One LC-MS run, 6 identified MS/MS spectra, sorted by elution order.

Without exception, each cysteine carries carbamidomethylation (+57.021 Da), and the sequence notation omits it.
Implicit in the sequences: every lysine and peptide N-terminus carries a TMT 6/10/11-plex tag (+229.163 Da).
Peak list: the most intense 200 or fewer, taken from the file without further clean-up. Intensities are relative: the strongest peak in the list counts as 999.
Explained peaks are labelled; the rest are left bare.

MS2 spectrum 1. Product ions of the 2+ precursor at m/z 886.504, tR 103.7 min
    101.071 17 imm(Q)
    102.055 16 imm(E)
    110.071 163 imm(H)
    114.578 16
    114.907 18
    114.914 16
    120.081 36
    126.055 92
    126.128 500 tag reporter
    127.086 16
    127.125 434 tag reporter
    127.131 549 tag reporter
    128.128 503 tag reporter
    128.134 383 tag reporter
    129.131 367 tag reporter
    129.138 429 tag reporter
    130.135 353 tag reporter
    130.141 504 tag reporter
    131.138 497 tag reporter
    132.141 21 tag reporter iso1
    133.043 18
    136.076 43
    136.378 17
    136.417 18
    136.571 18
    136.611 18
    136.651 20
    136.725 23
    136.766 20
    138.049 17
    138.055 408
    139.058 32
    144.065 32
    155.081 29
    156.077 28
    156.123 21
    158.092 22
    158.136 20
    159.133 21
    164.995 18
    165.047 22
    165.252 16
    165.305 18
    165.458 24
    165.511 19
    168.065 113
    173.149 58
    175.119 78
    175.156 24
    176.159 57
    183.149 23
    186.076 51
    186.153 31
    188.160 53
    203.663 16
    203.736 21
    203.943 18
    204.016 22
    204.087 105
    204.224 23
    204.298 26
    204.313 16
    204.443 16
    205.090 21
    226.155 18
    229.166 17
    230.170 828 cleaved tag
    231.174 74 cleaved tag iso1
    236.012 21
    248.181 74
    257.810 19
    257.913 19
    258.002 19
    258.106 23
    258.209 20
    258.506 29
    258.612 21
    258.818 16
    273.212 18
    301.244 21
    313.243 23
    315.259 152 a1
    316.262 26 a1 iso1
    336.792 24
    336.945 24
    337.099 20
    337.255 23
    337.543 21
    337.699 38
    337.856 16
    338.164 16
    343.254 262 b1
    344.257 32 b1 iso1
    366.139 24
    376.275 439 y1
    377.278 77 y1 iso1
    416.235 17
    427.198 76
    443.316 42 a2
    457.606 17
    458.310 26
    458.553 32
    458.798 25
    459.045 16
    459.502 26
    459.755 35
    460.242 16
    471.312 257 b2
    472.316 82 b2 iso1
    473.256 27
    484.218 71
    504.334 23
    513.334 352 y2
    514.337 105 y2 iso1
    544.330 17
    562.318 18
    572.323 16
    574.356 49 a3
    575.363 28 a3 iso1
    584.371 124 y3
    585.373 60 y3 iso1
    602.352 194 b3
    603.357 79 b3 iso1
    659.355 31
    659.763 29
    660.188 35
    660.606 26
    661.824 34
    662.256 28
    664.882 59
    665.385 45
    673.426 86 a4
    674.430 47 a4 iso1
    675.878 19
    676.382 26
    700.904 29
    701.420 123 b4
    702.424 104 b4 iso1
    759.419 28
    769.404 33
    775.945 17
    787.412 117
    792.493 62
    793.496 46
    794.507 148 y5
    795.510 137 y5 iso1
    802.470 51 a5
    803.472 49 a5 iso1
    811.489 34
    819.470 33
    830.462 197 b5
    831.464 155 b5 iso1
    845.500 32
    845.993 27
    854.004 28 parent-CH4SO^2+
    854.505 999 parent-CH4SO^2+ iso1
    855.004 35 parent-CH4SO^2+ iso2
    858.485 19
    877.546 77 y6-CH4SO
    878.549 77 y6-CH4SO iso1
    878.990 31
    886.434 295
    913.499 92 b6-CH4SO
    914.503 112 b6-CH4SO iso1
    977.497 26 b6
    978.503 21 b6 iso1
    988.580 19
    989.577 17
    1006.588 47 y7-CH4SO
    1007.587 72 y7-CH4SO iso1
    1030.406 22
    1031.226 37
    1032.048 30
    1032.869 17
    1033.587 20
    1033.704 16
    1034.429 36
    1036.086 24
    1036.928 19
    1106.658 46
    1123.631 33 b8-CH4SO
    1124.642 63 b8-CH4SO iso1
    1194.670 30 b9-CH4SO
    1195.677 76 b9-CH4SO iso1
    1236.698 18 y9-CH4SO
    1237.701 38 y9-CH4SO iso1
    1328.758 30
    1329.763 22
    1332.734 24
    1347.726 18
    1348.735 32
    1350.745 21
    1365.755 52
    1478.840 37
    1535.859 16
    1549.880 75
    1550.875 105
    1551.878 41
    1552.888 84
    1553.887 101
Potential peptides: {"LQMVEM[Oxidation]PLAHK picked at isotope +1": "high"}
Intensity explained: 69%; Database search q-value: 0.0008; Protein match: Serpin H1 (Serpinh1, P19324); Order taken from the database: P7-L8

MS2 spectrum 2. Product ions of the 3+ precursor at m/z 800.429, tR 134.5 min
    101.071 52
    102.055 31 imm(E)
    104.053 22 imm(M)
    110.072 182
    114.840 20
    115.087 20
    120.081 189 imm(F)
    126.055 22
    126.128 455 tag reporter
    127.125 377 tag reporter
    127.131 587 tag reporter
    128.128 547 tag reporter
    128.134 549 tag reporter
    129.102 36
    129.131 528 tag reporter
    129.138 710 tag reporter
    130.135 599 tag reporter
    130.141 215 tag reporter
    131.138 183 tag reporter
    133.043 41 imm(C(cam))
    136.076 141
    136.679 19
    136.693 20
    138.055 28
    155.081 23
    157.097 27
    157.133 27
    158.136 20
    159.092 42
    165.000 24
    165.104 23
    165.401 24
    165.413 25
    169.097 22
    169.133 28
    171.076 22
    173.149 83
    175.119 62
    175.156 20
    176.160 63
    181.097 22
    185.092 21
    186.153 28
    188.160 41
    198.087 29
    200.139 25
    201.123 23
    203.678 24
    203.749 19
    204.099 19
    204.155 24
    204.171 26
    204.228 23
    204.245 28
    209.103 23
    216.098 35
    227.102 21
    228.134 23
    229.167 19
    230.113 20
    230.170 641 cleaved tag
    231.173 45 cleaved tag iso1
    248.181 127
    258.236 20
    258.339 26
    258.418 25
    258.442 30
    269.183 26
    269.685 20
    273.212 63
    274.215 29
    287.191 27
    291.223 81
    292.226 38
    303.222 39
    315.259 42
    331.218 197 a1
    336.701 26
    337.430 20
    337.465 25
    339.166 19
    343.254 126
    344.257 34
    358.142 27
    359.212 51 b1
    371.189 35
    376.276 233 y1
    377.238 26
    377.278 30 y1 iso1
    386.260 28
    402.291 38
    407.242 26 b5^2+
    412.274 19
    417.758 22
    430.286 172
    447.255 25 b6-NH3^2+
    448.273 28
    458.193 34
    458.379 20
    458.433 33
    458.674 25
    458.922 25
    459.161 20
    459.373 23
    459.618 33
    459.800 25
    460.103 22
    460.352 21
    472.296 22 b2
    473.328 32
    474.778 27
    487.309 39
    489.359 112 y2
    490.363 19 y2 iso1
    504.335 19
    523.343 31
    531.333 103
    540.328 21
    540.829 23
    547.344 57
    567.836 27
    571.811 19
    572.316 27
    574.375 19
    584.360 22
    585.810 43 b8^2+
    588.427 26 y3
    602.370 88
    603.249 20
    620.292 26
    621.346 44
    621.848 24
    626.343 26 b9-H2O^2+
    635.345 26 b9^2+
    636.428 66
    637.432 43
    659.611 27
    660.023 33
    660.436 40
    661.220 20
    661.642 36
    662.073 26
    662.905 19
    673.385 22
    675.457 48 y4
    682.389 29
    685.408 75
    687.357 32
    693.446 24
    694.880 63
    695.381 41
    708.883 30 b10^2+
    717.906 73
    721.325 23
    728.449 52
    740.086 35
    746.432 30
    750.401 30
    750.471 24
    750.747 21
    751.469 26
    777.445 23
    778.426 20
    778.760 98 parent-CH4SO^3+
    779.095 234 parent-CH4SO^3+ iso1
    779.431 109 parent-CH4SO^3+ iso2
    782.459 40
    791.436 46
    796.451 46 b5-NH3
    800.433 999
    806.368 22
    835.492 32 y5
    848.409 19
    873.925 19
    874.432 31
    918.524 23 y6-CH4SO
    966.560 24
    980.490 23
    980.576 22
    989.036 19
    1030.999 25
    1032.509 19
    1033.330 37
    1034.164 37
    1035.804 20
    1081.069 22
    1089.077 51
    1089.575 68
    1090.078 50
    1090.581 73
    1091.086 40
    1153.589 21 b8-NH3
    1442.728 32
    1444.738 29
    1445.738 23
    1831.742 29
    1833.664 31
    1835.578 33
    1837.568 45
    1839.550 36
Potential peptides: {"ELNARPMEVFM[Oxidation]CSVLK picked at isotope +1": "high"}
Intensity explained: 52%; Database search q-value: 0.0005; Protein match: Small COPII coat GTPase SAR1A (Sar1a, P36536); Order taken from the database: N3-R5, P6-E8

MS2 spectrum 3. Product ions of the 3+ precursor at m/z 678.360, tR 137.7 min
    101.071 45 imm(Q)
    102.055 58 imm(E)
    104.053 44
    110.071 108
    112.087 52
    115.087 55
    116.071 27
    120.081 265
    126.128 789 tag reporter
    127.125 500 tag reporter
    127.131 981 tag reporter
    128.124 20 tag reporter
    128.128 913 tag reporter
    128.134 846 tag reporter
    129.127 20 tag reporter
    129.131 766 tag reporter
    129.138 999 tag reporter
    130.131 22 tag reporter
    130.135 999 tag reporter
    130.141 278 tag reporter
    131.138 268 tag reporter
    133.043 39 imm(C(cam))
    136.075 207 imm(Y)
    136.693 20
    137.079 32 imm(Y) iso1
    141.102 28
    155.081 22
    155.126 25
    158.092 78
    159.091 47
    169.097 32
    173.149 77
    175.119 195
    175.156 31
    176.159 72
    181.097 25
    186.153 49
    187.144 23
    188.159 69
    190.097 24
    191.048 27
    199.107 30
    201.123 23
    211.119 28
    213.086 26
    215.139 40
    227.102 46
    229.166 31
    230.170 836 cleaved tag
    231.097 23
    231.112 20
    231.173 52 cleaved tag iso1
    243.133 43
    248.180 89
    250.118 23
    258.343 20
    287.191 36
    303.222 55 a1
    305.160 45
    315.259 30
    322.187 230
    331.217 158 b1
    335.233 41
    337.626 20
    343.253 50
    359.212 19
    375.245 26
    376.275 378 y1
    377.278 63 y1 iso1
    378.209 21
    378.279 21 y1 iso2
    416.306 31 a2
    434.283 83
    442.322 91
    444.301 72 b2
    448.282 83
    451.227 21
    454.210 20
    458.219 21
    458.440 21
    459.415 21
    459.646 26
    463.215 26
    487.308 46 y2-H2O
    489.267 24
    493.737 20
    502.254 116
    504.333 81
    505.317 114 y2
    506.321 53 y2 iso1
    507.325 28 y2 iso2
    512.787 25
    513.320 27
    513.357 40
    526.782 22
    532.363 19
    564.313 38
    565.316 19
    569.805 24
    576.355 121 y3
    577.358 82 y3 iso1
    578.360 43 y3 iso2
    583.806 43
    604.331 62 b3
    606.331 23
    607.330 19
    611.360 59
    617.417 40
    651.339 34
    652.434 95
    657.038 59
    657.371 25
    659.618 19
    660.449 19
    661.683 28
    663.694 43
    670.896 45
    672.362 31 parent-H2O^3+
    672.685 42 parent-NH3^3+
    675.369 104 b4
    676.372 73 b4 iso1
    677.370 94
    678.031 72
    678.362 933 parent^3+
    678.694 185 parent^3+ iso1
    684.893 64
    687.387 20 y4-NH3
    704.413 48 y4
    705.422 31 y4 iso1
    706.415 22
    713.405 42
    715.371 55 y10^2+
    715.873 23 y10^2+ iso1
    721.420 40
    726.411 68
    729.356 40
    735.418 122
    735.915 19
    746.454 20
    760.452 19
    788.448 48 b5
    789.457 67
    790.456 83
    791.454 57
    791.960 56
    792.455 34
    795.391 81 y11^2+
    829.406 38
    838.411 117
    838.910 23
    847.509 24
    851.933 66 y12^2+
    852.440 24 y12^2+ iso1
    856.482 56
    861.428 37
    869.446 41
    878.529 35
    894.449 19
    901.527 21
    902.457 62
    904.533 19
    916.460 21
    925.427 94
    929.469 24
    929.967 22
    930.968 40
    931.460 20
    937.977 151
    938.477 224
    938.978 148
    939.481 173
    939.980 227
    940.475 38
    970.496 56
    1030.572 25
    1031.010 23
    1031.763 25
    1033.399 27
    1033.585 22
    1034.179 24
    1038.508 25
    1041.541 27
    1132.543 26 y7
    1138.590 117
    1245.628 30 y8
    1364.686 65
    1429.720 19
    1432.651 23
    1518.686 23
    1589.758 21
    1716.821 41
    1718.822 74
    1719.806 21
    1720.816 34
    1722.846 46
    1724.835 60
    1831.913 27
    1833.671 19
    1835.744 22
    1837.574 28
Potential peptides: {"TICAILENYQAEK, carrying a sodium ion in place of a proton (+21.982 Da) at an undetermined site": "fairly high"}
Protein match: Serine--tRNA ligase, cytoplasmic (Sars1, P26638)

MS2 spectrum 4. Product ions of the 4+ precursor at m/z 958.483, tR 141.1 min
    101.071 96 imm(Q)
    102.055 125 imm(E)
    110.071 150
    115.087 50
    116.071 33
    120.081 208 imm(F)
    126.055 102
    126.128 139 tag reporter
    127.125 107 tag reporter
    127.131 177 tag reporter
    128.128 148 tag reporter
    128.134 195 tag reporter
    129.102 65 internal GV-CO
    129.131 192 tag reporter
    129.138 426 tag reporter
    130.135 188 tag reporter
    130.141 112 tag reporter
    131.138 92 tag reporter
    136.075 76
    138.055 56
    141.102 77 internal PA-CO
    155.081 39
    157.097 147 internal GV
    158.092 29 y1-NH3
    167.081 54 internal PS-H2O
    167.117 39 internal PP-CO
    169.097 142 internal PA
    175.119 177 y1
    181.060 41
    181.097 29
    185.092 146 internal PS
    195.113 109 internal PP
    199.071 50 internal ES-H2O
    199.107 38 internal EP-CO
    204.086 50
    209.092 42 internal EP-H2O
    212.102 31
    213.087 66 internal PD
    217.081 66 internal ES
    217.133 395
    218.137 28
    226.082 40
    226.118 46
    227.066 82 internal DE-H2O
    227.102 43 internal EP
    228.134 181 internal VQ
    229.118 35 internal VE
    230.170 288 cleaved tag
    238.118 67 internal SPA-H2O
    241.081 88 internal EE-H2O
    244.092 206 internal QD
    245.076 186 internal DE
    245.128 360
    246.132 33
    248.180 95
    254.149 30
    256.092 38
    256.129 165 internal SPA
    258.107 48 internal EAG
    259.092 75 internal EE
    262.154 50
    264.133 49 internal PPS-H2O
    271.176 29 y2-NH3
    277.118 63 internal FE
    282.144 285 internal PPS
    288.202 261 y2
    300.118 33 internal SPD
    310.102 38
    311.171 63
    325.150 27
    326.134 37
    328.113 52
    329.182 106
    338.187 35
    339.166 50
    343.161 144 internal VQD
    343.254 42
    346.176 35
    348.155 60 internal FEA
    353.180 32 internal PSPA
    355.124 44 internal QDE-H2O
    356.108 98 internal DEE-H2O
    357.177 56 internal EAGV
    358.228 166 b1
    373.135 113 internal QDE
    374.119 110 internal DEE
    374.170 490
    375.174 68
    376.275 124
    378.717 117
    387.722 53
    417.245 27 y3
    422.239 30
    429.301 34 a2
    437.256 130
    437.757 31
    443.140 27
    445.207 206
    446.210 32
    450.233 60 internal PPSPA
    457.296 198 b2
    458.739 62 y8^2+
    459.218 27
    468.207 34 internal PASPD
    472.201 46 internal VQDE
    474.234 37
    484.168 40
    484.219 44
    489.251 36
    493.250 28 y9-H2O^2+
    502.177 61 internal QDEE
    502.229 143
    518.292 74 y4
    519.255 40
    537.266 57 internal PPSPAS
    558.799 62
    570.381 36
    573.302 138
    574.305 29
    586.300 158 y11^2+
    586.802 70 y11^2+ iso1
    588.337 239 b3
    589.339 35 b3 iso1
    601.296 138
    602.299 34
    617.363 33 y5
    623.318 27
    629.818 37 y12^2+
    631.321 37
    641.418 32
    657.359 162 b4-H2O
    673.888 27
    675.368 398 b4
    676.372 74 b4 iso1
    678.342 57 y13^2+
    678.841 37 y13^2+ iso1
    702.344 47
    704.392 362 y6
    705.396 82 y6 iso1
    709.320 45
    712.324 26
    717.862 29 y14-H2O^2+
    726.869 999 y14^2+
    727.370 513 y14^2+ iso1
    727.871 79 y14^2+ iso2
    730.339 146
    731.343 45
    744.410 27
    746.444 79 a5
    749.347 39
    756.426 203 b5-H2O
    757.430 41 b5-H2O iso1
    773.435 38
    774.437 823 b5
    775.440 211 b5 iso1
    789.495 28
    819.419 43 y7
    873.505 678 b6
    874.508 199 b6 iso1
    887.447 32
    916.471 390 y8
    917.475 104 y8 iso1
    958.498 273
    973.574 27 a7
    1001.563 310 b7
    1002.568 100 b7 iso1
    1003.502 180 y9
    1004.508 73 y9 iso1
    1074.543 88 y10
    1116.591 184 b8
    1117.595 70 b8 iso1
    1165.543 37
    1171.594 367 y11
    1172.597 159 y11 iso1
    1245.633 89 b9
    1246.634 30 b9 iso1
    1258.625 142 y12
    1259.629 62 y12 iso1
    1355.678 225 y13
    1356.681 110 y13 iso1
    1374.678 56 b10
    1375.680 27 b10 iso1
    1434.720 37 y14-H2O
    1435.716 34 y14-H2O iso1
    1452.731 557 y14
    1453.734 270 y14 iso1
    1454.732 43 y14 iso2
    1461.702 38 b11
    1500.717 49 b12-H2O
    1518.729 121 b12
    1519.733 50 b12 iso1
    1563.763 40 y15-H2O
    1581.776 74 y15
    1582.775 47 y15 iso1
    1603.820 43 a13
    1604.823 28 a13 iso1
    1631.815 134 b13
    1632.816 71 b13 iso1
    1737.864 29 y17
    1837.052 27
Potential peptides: {"QVMSVVQDEESGLP[Oxidation]FEAGVEPPSPASPDSVTELR picked at isotope +2": "fairly high"}
Intensity explained: 76%; Protein match: Protein Niban 2 (Niban2, Q8R1F1); Order taken from the database: P14-A17, G18-V19

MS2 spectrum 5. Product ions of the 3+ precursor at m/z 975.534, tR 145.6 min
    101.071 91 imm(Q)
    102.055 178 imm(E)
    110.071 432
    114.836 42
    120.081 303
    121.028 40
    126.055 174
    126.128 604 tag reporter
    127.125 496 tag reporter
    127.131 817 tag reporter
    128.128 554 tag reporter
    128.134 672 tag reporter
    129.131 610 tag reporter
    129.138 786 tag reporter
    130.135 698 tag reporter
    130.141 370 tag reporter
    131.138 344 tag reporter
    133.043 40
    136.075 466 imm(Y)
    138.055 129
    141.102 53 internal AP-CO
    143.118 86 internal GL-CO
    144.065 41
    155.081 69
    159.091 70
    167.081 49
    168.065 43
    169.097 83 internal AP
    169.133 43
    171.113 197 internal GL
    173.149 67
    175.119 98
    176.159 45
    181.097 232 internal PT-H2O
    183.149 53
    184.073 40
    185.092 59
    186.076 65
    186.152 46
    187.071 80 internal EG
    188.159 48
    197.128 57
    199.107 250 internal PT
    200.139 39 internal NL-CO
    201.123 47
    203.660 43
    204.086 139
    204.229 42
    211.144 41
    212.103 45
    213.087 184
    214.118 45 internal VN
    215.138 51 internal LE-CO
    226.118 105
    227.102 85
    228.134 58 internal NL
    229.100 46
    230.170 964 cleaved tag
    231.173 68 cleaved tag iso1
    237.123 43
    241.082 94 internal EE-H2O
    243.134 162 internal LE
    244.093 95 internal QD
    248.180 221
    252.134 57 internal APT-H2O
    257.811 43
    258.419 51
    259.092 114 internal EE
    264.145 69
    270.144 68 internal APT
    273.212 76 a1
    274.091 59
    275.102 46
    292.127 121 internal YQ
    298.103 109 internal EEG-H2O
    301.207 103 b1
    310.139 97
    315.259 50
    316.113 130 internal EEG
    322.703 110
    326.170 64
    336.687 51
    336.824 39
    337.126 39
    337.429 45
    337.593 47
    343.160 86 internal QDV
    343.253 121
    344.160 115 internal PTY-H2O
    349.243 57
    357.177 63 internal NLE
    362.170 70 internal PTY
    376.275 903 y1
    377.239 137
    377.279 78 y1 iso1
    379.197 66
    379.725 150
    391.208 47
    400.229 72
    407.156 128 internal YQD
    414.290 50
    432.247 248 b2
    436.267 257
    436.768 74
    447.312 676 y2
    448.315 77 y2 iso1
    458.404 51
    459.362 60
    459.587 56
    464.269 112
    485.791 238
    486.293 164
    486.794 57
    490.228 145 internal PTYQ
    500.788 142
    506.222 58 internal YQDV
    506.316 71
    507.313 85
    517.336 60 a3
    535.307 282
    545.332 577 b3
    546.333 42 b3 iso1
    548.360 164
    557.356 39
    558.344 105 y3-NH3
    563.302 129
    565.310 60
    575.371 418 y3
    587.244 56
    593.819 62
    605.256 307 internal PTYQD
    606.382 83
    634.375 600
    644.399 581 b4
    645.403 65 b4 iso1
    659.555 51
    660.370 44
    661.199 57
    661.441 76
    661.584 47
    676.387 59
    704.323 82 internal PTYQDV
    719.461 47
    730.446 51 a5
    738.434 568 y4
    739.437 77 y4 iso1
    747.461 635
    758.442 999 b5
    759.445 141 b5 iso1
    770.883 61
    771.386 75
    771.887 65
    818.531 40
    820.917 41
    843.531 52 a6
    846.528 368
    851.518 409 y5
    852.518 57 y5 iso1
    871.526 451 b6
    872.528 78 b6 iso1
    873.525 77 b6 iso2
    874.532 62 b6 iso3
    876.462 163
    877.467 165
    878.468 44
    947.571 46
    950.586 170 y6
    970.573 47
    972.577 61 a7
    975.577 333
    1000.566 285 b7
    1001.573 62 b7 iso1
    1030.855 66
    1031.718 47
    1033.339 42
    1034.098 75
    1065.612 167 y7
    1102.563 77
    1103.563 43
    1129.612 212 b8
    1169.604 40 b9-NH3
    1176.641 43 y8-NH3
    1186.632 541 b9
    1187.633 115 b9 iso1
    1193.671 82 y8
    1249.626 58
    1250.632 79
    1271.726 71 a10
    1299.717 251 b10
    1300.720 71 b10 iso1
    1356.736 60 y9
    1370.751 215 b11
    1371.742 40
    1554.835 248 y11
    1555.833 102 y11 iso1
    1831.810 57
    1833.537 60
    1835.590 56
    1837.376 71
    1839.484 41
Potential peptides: {"AMLVNLEEGLAPTYQDVLYQAK": "high"}
Intensity explained: 66%; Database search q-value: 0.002; Peptide ends: one end was not made by the enzyme; Order taken from the database: P12-T13

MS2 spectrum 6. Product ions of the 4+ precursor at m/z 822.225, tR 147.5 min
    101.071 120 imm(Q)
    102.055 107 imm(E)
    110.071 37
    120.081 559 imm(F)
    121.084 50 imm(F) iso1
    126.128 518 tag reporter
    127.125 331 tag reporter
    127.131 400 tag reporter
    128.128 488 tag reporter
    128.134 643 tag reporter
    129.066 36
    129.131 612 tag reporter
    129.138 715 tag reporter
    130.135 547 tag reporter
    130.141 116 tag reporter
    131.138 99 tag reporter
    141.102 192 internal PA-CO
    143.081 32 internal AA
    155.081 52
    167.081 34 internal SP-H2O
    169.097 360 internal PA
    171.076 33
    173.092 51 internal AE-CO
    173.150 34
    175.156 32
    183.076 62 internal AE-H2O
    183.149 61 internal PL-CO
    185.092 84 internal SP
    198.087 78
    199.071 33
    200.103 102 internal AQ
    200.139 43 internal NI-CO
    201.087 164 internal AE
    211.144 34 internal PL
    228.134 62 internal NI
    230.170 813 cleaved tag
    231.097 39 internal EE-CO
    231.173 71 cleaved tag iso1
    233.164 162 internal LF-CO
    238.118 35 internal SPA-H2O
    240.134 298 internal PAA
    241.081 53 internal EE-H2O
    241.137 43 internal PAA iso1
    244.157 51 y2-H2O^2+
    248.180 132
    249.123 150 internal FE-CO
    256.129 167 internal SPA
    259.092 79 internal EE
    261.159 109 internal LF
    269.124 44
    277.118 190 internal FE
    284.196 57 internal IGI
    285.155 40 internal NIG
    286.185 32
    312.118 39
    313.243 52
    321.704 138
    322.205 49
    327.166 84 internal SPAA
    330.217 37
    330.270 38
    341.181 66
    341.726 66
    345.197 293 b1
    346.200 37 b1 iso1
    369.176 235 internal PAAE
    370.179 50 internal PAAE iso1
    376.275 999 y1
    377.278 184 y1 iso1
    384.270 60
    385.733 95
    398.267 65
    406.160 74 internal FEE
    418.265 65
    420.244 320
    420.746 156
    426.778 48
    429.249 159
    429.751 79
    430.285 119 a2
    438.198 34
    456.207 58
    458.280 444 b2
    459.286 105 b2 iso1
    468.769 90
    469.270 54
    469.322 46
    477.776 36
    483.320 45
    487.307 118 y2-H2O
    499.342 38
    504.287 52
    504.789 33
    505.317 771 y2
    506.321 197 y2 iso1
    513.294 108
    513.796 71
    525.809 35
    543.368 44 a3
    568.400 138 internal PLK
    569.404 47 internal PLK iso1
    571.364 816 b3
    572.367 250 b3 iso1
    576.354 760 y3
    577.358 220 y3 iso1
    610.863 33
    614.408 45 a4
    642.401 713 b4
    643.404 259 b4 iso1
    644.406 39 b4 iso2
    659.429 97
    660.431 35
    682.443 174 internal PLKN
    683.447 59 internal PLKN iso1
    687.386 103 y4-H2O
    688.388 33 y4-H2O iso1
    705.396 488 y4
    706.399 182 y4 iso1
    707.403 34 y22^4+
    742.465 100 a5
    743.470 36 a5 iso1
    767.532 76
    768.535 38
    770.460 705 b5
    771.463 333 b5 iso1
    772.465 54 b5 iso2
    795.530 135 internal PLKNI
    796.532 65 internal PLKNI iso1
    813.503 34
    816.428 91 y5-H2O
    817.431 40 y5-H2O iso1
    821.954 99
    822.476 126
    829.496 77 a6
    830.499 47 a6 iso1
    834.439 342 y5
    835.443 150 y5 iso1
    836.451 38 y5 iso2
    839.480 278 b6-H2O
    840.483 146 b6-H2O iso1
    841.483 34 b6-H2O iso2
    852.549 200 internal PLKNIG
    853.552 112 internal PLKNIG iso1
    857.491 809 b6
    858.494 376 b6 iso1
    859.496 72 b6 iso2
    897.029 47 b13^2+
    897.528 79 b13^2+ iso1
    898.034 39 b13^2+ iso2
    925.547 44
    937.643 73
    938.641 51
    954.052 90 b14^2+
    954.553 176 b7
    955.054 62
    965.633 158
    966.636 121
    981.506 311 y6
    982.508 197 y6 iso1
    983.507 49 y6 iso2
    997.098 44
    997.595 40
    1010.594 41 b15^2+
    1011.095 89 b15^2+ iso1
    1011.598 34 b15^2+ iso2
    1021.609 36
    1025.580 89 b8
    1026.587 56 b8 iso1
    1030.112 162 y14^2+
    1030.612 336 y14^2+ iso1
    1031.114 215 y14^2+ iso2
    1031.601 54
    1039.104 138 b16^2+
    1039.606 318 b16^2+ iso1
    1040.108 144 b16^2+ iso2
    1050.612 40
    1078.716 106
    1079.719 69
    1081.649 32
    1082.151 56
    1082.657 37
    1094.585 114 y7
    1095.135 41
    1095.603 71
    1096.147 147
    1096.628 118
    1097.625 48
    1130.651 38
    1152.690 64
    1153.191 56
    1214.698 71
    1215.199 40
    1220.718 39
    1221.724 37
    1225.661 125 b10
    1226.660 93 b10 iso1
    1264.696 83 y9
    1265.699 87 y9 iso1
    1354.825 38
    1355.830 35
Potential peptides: {"DILAQSPAAEPLKNIGILFEEAEK picked at isotope +2": "high"}
Intensity explained: 82%; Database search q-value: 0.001; Protein match: Laminin subunit beta-1 (Lamb1, P02469); Order taken from the database: A9-E10, P11-K13

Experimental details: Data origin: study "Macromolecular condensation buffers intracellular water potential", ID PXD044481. Sampled organism(s): Mus musculus. The sample: material: primary lung fibroblasts; tmt channels: control, hypoosmotic, hyperosmotic, low temperature, high temperature (duplicates) mixed in one run. Protease used: trypsin. Precursors were fragmented using HCD; instrument: Q Exactive.